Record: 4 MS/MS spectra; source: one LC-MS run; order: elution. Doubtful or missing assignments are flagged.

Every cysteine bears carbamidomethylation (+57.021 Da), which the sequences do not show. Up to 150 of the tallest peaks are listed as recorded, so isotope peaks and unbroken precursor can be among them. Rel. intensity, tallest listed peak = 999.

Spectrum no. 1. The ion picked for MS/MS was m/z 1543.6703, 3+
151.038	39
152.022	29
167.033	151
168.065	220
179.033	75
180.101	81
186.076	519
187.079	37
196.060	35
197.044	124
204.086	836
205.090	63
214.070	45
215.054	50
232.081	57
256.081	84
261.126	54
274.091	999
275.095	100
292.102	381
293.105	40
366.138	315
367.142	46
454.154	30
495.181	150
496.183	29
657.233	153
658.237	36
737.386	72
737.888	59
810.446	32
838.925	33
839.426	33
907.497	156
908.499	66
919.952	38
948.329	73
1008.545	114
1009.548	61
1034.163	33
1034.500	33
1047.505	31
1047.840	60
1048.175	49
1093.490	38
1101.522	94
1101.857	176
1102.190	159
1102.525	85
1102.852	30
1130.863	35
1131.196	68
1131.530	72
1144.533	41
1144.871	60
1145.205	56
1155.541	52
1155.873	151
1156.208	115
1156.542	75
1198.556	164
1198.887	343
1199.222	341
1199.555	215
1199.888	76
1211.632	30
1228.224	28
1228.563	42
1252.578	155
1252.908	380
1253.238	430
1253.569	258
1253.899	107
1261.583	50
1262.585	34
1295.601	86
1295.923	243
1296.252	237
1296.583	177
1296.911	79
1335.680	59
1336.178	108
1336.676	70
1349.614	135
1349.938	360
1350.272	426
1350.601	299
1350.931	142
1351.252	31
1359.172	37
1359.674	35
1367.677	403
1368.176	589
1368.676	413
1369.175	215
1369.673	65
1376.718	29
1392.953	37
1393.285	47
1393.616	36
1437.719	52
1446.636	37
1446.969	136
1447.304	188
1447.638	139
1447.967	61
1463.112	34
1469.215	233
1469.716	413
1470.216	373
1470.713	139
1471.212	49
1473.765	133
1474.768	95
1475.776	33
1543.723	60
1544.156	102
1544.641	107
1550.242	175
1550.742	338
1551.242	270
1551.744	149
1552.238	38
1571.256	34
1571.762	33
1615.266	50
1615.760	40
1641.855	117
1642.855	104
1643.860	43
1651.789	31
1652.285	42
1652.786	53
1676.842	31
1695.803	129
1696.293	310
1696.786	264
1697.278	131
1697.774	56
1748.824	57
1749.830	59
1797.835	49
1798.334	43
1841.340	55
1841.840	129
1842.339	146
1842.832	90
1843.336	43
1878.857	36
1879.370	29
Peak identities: none
Best match: not identified

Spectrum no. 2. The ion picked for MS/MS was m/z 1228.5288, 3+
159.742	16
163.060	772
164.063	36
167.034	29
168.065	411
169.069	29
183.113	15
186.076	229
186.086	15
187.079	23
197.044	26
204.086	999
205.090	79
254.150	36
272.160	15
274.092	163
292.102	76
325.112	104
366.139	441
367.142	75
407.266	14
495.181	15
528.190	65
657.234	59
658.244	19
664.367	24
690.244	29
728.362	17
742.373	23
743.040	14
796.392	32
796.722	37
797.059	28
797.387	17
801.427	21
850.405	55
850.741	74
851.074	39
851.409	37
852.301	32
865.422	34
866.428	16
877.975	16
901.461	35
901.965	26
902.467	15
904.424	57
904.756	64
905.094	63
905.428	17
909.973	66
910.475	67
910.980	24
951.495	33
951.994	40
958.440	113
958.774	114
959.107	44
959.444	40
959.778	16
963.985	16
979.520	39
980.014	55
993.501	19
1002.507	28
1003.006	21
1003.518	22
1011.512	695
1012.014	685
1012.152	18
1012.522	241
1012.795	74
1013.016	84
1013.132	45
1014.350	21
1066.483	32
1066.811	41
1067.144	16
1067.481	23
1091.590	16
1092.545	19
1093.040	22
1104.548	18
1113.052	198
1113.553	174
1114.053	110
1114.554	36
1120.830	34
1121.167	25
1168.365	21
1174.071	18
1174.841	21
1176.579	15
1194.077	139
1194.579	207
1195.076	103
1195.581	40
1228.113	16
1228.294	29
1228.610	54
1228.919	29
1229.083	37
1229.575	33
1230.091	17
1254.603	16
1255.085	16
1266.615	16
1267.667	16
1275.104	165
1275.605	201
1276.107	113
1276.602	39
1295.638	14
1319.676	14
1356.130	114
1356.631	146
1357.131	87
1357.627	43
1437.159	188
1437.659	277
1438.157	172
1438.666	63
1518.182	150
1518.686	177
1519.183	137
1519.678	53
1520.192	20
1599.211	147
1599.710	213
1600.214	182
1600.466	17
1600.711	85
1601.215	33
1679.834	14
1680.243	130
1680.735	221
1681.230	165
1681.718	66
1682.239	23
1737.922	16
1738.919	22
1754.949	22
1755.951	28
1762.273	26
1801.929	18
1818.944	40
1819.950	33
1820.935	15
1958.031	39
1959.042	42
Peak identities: 407.266 (y3) | 728.362 (y6) | 865.422 (y7) | 1092.545 (y9) | 1319.676 (y11) | 272.160 (b3) | 1091.590 (b10) | 664.367 (y6-CH4SO) | 801.427 (y7-CH4SO) | 183.113 (b2-H2O) | 254.150 (b3-H2O) | 168.065 (HexNAc-2H2O oxonium) | 186.076 (HexNAc-H2O oxonium) | 204.086 (HexNAc oxonium) | 366.139 (HexHexNAc oxonium) | 528.190 (Hex2HexNAc oxonium) | 742.373 (Y2(3+)) | 796.392 (Y3(3+)) | 850.405 (Y4(3+)) | 904.424 (Y5(3+)) | 909.973 (Y0(2+)) | 1011.512 (Y1(2+)) | 1113.052 (Y2(2+)) | 1194.077 (Y3(2+)) | 1275.104 (Y4(2+)) | 1356.130 (Y5(2+)) | 1818.944 (Y0) | 169.069 (HexNAc-2H2O oxonium M+1) | 187.079 (HexNAc-H2O oxonium M+1) | 205.090 (HexNAc oxonium M+1) | 367.142 (HexHexNAc oxonium M+1) | 796.722 (Y3(3+) M+1) | 797.059 (Y3(3+) M+2) | 797.387 (Y3(3+) M+3) | 850.741 (Y4(3+) M+1) | 851.074 (Y4(3+) M+2) | 851.409 (Y4(3+) M+3) | 866.428 (y7 M+1) | 904.756 (Y5(3+) M+1) | 905.094 (Y5(3+) M+2) | 905.428 (Y5(3+) M+3) | 910.475 (Y0(2+) M+1) | 910.980 (Y0(2+) M+2) | 1012.014 (Y1(2+) M+1) | 1012.522 (Y1(2+) M+2) | 1013.016 (Y1(2+) M+3) | 1113.553 (Y2(2+) M+1) | 1114.053 (Y2(2+) M+2) | 1114.554 (Y2(2+) M+3) | 1194.579 (Y3(2+) M+1) | 1195.076 (Y3(2+) M+2) | 1195.581 (Y3(2+) M+3) | 1275.605 (Y4(2+) M+1) | 1276.107 (Y4(2+) M+2) | 1276.602 (Y4(2+) M+3) | 1356.631 (Y5(2+) M+1) | 1357.131 (Y5(2+) M+2) | 1357.627 (Y5(2+) M+3) | 1819.950 (Y0 M+1)
Best match: LSALDNLLNHSSM[+15.9949]FLK plus an N-glycan near 1865 Da; its composition is open - 90%

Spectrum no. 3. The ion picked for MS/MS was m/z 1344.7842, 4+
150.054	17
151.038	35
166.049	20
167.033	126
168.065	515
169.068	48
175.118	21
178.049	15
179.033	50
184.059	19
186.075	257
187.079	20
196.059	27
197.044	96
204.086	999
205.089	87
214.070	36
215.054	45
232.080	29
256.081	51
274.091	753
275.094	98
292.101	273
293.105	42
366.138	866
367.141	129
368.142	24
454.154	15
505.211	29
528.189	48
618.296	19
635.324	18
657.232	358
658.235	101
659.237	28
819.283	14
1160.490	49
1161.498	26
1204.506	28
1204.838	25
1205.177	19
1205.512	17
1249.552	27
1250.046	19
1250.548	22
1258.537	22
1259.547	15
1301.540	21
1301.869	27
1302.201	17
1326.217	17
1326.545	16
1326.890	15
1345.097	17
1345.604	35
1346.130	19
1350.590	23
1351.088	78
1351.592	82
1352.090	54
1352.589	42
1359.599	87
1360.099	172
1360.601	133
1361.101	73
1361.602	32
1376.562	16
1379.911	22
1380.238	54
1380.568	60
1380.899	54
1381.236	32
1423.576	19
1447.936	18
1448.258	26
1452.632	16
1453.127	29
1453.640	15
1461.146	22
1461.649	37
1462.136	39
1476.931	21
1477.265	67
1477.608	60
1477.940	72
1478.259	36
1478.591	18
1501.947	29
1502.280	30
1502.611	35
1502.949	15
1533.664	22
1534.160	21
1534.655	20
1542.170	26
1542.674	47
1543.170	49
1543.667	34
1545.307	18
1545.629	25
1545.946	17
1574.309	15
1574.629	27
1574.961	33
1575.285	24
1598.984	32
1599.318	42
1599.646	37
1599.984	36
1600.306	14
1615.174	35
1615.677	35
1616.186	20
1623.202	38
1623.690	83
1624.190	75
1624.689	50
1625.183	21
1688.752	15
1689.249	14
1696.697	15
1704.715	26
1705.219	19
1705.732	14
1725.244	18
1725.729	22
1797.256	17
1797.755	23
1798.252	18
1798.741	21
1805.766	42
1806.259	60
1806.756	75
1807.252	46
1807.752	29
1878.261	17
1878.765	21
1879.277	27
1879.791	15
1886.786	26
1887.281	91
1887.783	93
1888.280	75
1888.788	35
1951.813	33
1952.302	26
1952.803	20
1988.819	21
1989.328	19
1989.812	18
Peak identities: 175.118 (y1) | 1160.490 (y9) | 1376.562 (y11) | 635.324 (b5) | 505.211 (b4-NH3) | 618.296 (b5-NH3) | 168.065 (HexNAc-2H2O oxonium) | 186.075 (HexNAc-H2O oxonium) | 204.086 (HexNAc oxonium) | 274.091 (NeuAc-H2O oxonium) | 292.101 (NeuAc oxonium) | 366.138 (HexHexNAc oxonium) | 528.189 (Hex2HexNAc oxonium) | 657.232 (HexHexNAcNeuAc oxonium) | 1359.599 (Y1(2+)) | 1461.146 (Y2(2+)) | 1542.170 (Y3(2+)) | 1623.202 (Y4(2+)) | 169.068 (HexNAc-2H2O oxonium M+1) | 187.079 (HexNAc-H2O oxonium M+1) | 205.089 (HexNAc oxonium M+1) | 275.094 (NeuAc-H2O oxonium M+1) | 293.105 (NeuAc oxonium M+1) | 367.141 (HexHexNAc oxonium M+1) | 368.142 (HexHexNAc oxonium M+2) | 658.235 (HexHexNAcNeuAc oxonium M+1) | 659.237 (HexHexNAcNeuAc oxonium M+2) | 1161.498 (y9 M+1) | 1360.099 (Y1(2+) M+1) | 1360.601 (Y1(2+) M+2) | 1361.101 (Y1(2+) M+3) | 1461.649 (Y2(2+) M+1) | 1542.674 (Y3(2+) M+1) | 1543.170 (Y3(2+) M+2) | 1543.667 (Y3(2+) M+3) | 1623.690 (Y4(2+) M+1) | 1624.190 (Y4(2+) M+2) | 1624.689 (Y4(2+) M+3)
Best match: QQQHLFGSNVTDCSGNFCLFR, carrying an N-glycan of composition HexNAc5Hex6NeuAc3 (+2861.000 Da) at an undetermined site - 90%

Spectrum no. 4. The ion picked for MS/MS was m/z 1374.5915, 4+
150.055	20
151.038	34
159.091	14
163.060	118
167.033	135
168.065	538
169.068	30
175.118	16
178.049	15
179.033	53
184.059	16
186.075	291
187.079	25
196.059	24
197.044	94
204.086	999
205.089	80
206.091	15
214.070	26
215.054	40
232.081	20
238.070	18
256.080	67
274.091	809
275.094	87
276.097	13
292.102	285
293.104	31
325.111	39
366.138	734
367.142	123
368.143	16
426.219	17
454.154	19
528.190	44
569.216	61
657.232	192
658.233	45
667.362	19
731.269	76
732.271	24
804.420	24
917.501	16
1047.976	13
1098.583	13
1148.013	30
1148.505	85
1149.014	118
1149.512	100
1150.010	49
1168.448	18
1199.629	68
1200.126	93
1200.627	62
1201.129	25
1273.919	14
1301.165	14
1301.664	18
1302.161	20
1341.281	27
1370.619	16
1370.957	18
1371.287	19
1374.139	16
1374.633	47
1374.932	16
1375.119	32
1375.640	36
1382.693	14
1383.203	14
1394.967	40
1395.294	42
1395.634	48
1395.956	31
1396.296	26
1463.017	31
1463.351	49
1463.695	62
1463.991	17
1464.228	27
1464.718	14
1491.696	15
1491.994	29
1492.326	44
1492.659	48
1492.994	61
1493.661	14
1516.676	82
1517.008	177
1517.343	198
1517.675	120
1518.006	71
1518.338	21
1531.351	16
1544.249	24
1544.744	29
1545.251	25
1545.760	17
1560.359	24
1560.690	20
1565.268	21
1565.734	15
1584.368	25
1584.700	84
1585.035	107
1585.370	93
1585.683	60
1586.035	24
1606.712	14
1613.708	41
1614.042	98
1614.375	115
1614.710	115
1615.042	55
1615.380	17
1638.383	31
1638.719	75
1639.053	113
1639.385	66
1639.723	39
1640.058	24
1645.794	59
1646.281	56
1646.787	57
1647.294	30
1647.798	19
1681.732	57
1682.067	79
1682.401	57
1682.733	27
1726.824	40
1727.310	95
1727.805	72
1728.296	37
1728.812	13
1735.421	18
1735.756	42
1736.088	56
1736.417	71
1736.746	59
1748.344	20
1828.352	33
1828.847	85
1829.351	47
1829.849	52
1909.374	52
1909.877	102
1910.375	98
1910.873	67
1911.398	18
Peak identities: 175.118 (y1) | 426.219 (y3) | 667.362 (y5) | 804.420 (y6) | 917.501 (y7) | 168.065 (HexNAc-2H2O oxonium) | 186.075 (HexNAc-H2O oxonium) | 204.086 (HexNAc oxonium) | 274.091 (NeuAc-H2O oxonium) | 292.102 (NeuAc oxonium) | 366.138 (HexHexNAc oxonium) | 528.190 (Hex2HexNAc oxonium) | 657.232 (HexHexNAcNeuAc oxonium) | 1199.629 (Y1(2+)) | 1301.165 (Y2(2+)) | 1544.249 (Y5(2+)) | 169.068 (HexNAc-2H2O oxonium M+1) | 187.079 (HexNAc-H2O oxonium M+1) | 205.089 (HexNAc oxonium M+1) | 206.091 (HexNAc oxonium M+2) | 275.094 (NeuAc-H2O oxonium M+1) | 276.097 (NeuAc-H2O oxonium M+2) | 293.104 (NeuAc oxonium M+1) | 367.142 (HexHexNAc oxonium M+1) | 368.143 (HexHexNAc oxonium M+2) | 658.233 (HexHexNAcNeuAc oxonium M+1) | 1200.126 (Y1(2+) M+1) | 1200.627 (Y1(2+) M+2) | 1201.129 (Y1(2+) M+3) | 1301.664 (Y2(2+) M+1) | 1302.161 (Y2(2+) M+2) | 1544.744 (Y5(2+) M+1) | 1545.251 (Y5(2+) M+2) | 1545.760 (Y5(2+) M+3)
Best match: LGSFEGLVNLTFIHLQHNR carrying about 3300 Da of N-glycan of unsettled composition - 90%

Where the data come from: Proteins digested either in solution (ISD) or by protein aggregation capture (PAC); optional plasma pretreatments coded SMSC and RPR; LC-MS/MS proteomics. Proteins were subjected to digestion with trypsin. Which fragmentation method? HCD.